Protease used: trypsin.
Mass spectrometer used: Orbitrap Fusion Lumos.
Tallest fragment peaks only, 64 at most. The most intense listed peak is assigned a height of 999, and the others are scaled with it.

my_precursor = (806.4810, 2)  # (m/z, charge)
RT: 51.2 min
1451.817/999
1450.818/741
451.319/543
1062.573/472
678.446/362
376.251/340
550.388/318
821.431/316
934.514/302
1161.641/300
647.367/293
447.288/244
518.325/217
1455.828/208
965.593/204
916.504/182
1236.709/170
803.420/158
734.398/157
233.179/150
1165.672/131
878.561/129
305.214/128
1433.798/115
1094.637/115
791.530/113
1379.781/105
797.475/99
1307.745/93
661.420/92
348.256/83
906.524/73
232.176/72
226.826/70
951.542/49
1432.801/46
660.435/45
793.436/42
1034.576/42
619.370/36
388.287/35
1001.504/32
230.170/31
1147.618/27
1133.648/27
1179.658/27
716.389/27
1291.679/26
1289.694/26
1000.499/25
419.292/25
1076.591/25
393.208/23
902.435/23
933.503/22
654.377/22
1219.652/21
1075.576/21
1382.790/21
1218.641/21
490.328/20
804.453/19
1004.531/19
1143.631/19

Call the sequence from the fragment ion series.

The 2+ precursor ion, m/z 806.4810, has neutral mass 1610.947 Da.

y ladder from the C-terminus, baseline water + proton = 19.018:
y1 451.319: +432.301 = K(+304.21)
y2 550.388: +99.069 = V
y3 678.446: +128.058 = Q
y4 791.530: +113.084 = L/I
y5 878.561: +87.031 = S
y6 965.593: +87.032 = S
y7 1094.637: +129.044 = E
y8 1165.672: +71.035 = A
y9 1236.709: +71.037 = A
Beyond the last y ion, up to the whole peptide (MH+): 375.25 = A with the terminal +304.21

b ions in order from the N-terminus, measured from a proton (1.007):
b1 376.251: +375.244 = A with the terminal +304.21
b2 447.288: +71.037 = A
b3 518.325: +71.037 = A
b4 647.367: +129.042 = E
b5 734.398: +87.031 = S
b6 821.431: +87.033 = S
b7 934.514: +113.083 = L/I
b8 1062.573: +128.059 = Q
b9 1161.641: +99.068 = V
From the final b ion to the full peptide (MH+, water subtracted): 432.30 = K(+304.21)

We match the spectrum to [+304.2071]-AAAESSIQVK[+304.2071], calculated mass 1610.949 Da. The steps do not tell L from I, so the letters chosen there are not shown by the ladders.

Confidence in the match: high
Peaks accounted for: y(1) 451.319; b(8) 1062.573; y(3) 678.446; b(1) 376.251; y(2) 550.388; b(6) 821.431; b(7) 934.514; b(9) 1161.641; b(4) 647.367; b(2) 447.288; b(3) 518.325; y(6) 965.593; b(7)-H2O 916.504; y(9) 1236.709; b(6)-H2O 803.420; b(5) 734.398; y(8) 1165.672; y(5) 878.561; whole tag 305.214; y(7) 1094.637; y(4) 791.530; precursor-H2O 2+ 797.475; y(3)-NH3 661.420; a(1) 348.256; a(7) 906.524; y(3)-H2O 660.435; a(6) 793.436; a(8) 1034.576; a(4) 619.370; a(9) 1133.648; b(5)-H2O 716.389; a(2) 419.292; a(3) 490.328; b(9)-H2O 1143.631